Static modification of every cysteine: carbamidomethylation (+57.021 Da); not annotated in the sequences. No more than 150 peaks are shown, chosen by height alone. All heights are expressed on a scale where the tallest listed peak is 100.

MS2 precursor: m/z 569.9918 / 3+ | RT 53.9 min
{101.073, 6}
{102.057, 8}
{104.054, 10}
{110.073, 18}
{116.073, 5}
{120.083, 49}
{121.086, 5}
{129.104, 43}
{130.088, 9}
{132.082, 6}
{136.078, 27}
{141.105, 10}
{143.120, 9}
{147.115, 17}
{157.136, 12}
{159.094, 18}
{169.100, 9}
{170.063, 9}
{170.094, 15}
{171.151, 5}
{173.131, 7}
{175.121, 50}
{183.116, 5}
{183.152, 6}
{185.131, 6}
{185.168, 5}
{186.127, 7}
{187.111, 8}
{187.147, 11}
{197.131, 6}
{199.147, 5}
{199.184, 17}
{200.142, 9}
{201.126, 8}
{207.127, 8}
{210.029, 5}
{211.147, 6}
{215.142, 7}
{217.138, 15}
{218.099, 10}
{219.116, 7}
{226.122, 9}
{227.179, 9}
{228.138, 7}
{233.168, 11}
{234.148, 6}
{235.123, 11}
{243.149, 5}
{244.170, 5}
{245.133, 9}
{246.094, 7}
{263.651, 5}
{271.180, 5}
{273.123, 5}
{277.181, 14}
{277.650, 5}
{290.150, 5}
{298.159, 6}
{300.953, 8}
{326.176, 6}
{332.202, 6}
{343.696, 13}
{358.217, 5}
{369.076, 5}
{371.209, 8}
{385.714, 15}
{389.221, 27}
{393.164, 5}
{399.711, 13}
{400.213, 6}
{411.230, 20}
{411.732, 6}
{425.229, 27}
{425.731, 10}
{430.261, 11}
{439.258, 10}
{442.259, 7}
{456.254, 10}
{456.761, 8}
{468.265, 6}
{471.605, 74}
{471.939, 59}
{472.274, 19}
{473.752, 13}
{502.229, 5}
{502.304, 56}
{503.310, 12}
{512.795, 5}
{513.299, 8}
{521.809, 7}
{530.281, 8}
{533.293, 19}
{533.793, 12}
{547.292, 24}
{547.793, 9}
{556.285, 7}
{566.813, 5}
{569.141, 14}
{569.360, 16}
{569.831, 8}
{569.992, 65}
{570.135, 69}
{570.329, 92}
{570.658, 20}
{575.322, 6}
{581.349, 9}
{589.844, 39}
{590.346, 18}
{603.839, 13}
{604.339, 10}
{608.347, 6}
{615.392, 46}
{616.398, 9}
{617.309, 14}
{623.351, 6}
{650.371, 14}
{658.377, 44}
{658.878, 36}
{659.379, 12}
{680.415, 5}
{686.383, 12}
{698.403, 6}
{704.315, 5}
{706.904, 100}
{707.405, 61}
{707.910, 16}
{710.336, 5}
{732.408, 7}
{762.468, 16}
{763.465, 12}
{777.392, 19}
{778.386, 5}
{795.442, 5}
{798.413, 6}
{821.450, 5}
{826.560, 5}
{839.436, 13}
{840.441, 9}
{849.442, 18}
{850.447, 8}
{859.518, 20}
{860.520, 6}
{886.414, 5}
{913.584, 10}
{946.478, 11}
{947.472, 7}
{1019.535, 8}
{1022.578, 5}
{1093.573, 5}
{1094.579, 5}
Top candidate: (pyro)-QALPHRYPFLLVDR (confidence 99%)
PTMs: cyclisation to pyroglutamate on the N-terminus | Formula: C81H122N22O19 | Theoretical neutral mass: 1706.9257 Da | Precursor mass error: +16.3 ppm | Bond coverage: 11 of 13 | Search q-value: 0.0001 | Observed mass: 1706.954 Da | Order not fixed by the main ion series: Q1-L3
Labelled peaks:
* 101.073 = imm. Q
* 110.073 = imm. H
* 120.083 = imm. F
* 121.086 = imm. F+i
* 136.078 = imm. Y
* 157.136 = AL-CO internal
* 175.121 = y1
* 183.152 = LP-CO internal
* 185.131 = AL internal
* 199.184 = LL-CO internal
* 207.127 = PH-CO internal
* 211.147 = LP internal
* 217.138 = PF-CO internal
* 227.179 = LL internal
* 235.123 = PH internal
* 245.133 = PF internal
* 273.123 = y2-NH3
* 290.150 = y2
* 343.696 = b6²⁺
* 358.217 = PFL internal
* 371.209 = y3-H2O
* 389.221 = y3
* 425.229 = b7²⁺
* 425.731 = b7²⁺+i
* 430.261 = y7²⁺
* 471.605 = y11³⁺
* 471.939 = y11³⁺+i
* 472.274 = y11³⁺+2i
* 473.752 = b8²⁺
* 502.304 = y4
* 503.310 = y4+i
* 530.281 = b5
* 547.292 = b9²⁺
* 547.793 = b9²⁺+i
* 569.992 = prec³⁺
* 570.329 = prec³⁺+i
* 589.844 = y9²⁺
* 590.346 = y9²⁺+i
* 603.839 = b10²⁺
* 604.339 = b10²⁺+i
* 615.392 = y5
* 616.398 = y5+i
* 658.377 = y10²⁺
* 658.878 = y10²⁺+i
* 659.379 = y10²⁺+2i
* 686.383 = b6
* 706.904 = y11²⁺
* 707.405 = y11²⁺+i
* 707.910 = y11²⁺+2i
* 762.468 = y6
* 763.465 = y6+i
* 798.413 = PHRYPF internal
* 821.450 = a7
* 849.442 = b7
* 850.447 = b7+i
* 859.518 = y7
* 860.520 = y7+i
* 1022.578 = y8
* 1093.573 = b9
* 1094.579 = b9+i

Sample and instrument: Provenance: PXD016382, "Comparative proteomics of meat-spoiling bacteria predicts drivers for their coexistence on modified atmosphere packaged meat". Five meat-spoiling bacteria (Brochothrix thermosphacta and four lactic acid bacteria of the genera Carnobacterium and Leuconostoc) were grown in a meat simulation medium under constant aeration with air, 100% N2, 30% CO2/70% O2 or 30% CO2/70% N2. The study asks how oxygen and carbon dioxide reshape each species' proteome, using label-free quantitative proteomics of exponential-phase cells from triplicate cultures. The sample: material: bacterial cells; medium: meat simulation medium; time: exponential growth phase. Enzymatic digestion was performed using trypsin. Which instrument and fragmentation? Q Exactive HF-X and HCD.